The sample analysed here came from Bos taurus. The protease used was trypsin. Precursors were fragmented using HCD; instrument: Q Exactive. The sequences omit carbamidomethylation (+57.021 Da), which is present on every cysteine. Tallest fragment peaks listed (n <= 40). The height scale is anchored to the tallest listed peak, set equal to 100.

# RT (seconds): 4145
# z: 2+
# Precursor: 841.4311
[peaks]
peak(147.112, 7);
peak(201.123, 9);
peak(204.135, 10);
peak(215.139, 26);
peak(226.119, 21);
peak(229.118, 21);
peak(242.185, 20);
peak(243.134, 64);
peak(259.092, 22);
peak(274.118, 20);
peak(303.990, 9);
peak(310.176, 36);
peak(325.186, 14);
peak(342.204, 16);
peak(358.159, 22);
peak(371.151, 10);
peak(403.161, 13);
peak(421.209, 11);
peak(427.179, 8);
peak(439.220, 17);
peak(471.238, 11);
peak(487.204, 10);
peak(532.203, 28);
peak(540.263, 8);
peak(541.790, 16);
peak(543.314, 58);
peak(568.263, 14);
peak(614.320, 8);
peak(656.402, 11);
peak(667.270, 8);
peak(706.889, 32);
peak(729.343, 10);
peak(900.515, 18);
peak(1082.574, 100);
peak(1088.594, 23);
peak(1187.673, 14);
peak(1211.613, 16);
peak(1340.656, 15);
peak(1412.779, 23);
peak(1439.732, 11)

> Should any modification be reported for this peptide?
No reportable modification.

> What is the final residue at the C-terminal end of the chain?
Lysine (K).

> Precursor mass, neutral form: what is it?
With 1.00728 as the proton mass, (m/z − 1.00728) × 2 = 1680.848 Da.

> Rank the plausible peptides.
IEVEEPAEELPIEGK
ID confidence: secure, 99%

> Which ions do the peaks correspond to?
147.112 -> y1; 204.135 -> y2; 543.314 -> y5; 656.402 -> y6; 1082.574 -> y10; 541.790 -> y10++; 1211.613 -> y11; 1340.656 -> y12; 1439.732 -> y13; 243.134 -> b2; 342.204 -> b3; 471.238 -> b4; 215.139 -> a2; 201.123 -> internal-EV-CO; 229.118 -> internal-EV; 259.092 -> internal-EE; 358.159 -> internal-EVE; 427.179 -> internal-EEPA; 487.204 -> internal-EVEE; 540.263 -> internal-PAEEL

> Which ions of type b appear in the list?
b2, b3 and b4.

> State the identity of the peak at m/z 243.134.
The ion b2 accounts for m/z 243.134: the first 2 residues (IE), charge 1+.